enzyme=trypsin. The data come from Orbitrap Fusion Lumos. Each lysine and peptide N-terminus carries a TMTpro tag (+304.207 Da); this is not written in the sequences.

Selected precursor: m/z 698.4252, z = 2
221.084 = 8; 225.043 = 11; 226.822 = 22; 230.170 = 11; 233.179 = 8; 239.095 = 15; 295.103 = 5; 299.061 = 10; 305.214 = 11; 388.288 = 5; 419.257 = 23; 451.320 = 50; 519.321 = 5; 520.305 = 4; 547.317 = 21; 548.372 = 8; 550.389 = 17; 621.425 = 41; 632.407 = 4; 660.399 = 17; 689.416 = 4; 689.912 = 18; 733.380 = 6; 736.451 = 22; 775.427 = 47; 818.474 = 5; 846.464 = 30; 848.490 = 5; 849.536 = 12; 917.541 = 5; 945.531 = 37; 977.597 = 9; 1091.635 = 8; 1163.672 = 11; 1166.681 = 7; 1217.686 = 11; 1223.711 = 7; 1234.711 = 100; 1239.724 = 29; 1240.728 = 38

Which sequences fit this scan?
1. NQLDAVK (0.99)

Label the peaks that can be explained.
cleaved tag = 305.214, b1 = 419.257, y1 = 451.320, a2 = 519.321, b2 = 547.317, y2 = 550.389, y3 = 621.425, a3 = 632.407, b3 = 660.399, parent-H2O^2 = 689.416, parent-NH3^2 = 689.912, y4 = 736.451, b4 = 775.427, a5 = 818.474, b5 = 846.464, y5 = 849.536, a6 = 917.541, b6 = 945.531, y6 = 977.597

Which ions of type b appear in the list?
b1, b2, b3, b4, b5 and b6.

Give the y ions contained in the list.
y1, y2, y3, y4, y5 and y6.